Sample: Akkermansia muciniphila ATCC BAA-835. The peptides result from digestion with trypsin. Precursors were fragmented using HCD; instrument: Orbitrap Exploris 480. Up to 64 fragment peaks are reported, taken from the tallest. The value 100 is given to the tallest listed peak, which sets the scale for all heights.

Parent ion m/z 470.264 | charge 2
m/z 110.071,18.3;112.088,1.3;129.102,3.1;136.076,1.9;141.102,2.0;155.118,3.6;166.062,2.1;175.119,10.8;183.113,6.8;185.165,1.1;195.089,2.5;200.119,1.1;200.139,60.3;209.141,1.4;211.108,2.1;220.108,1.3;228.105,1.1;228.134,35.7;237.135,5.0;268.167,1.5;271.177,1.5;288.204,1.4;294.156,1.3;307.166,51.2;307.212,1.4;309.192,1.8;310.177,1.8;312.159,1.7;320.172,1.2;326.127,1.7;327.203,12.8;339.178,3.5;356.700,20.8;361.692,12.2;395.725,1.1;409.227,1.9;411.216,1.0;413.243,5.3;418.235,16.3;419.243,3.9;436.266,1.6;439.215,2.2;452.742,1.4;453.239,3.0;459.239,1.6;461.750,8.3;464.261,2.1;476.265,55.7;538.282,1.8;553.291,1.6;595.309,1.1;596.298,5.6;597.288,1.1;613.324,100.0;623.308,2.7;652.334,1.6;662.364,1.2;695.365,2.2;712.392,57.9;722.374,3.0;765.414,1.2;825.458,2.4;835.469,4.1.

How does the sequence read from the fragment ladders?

The precursor at m/z 470.264 with charge 2+ has a neutral mass of 938.513 Da.

y series from the C-terminal end, starting value H2O + H+ (19.018):
y1 175.119: +156.101 = R
y2 288.204: +113.085 = L/I
y3 419.243: +131.039 = M
y4 476.265: +57.022 = G
y5 613.324: +137.059 = H
y6 712.392: +99.068 = V
Going from the last y ion to the whole peptide (MH+): 227.13 = perhaps A + R, or L/I + N, or Q + V (order unknown)

Take a proton (1.007) as the start and read the b series from the N-terminus:
b2 228.134: +227.127 = perhaps A + R, or L/I + N, or Q + V (order unknown)
b3 327.203: +99.069 = V
b4 464.261: +137.058 = H
b(n) 765.414: +301.153 = a gap, left open
Difference between MH+ less water and the last b ion: 156.10 = R

Reading, N- to C-terminus: [227.127 Da]VHGMLR (unresolved stretches are given as masses). Read L as L or I.

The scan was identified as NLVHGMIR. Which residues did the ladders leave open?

NL accounts for the 227.127 gap (calc. 227.127).
Whole peptide: calculated 938.512 Da, measured 938.513.

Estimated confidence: 99%
Peak annotations:
175.119: y(1)
288.204: y(2)
419.243: y(3)
476.265: y(4)
613.324: y(5)
307.166: y(5) 2+
712.392: y(6)
356.700: y(6) 2+
413.243: y(7) 2+
228.134: b(2)
327.203: b(3)
464.261: b(4)
765.414: b(7)
271.177: y(2)-NH3
459.239: y(4)-NH3
596.298: y(5)-NH3
695.365: y(6)-NH3
211.108: b(2)-NH3
309.192: b(3)-H2O
310.177: b(3)-NH3
200.139: a(2)
436.266: a(4)
461.750: parent-NH3 2+
195.089: internal HG
209.141: internal VH-CO
237.135: internal VH
294.156: internal VHG
326.127: internal HGM
439.215: internal HGMI
110.071: imm(H)
112.088: imm(R-NH3)